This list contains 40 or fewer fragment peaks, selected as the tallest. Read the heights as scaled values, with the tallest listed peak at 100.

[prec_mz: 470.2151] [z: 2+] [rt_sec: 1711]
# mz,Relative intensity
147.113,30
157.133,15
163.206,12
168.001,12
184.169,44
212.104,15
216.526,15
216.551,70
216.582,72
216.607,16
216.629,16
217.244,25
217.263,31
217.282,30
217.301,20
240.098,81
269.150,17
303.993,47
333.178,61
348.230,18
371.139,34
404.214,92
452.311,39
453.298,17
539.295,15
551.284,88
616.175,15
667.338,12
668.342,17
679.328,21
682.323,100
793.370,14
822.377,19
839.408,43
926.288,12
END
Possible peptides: {"EQMFAGEK": 0.99}
PTMs: none | Molecular formula: C40H62N10O14S | Monoisotopic mass: 938.4168 Da | Matched intensity: 41% | Bonds covered: 5 of 7 | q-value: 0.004 | Protein: Glucose-6-phosphate isomerase (gpia, A0A8M1PDD1) | Organism: Danio rerio | Order taken from the database: E1-Q2, G6-E7
Assigned peaks: 147.11 y1, 240.10 b2-H2O, 333.18 y3, 371.14 b3-H2O, 404.21 y4, 551.28 y5, 682.32 y6

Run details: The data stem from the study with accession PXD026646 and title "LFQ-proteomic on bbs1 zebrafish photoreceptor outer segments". Sample organism: Danio rerio. Sample details: material: photoreceptor outer segments (retina); genotype: bbs1 knockout; time: adult, 5 months; extract: sucrose gradient enriched outer segments. For digestion, trypsin was used. The peptide ions were fragmented by HCD; the mass spectrometer was Q Exactive HF.